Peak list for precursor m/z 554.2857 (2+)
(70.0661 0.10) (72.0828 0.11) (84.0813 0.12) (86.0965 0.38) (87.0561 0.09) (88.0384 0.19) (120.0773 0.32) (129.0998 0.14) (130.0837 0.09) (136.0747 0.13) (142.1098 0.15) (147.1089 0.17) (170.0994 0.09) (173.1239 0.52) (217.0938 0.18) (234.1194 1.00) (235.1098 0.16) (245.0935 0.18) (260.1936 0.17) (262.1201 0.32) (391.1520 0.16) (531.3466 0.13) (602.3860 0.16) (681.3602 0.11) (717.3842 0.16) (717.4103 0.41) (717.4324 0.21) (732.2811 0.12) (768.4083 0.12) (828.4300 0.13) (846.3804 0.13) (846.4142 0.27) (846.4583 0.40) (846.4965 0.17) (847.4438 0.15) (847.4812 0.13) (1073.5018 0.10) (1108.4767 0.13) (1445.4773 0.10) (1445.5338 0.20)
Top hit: NFEDASALLK
Chance of being right: 99%
Modified residues: none | Molecular formula: C49H78N12O17 | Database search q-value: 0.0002 | Protein's organism: Limosilactobacillus reuteri | Measured neutral mass: 1106.557 Da
Identified fragments:
m/z 147.1089: y1
m/z 260.1936: y2
m/z 531.3466: y5
m/z 602.3860: y6
m/z 717.4103: y7
m/z 846.4583: y8
m/z 262.1201: b2
m/z 391.1520: b3
m/z 129.0998: y1-H2O
m/z 130.0837: y1-NH3
m/z 828.4300: y8-H2O
m/z 245.0935: b2-NH3
m/z 87.0561: a1
m/z 234.1194: a2
m/z 84.0813: imm(K-NH3)
m/z 86.0965: imm(L/I)
m/z 88.0384: imm(D)
m/z 120.0773: imm(F)

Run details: The sample: organism: Lactobacillus reuteri; strain: ATCC 23272; material: cell pellet; time: 60 h growth; medium: MRS broth, anaerobic. Digestion protease: trypsin. MS/MS acquired on TripleTOF 5600.